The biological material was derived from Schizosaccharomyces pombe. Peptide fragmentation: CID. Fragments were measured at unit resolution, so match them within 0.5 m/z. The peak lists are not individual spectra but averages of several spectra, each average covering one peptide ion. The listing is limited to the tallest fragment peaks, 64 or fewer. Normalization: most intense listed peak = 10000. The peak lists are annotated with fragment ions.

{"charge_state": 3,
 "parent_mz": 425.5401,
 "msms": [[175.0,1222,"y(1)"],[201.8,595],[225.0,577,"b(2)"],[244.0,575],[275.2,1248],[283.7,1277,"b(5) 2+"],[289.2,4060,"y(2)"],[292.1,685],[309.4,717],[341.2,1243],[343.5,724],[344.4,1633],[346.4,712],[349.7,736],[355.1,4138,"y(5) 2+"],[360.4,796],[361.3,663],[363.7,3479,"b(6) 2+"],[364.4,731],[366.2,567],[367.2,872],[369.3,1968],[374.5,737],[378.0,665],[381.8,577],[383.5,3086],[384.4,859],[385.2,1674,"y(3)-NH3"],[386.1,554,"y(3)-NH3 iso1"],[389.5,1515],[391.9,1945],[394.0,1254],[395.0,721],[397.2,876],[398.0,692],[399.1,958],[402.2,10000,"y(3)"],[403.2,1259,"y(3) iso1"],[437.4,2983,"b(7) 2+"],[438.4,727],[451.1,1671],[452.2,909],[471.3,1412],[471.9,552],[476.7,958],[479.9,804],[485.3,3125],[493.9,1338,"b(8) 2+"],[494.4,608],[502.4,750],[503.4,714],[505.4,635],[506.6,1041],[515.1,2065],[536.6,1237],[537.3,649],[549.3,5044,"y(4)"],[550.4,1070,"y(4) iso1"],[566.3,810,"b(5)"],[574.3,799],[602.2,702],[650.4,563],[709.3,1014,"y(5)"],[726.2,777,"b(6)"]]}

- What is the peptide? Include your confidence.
  SHNINC[Carbamidomethyl]FINR 99%

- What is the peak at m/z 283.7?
  m/z 283.7 is labelled b(5) 2+, which refers to the first 5 residues (SHNIN), charge 2+.

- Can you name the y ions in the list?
  y1, y2, y3, y4 and y5.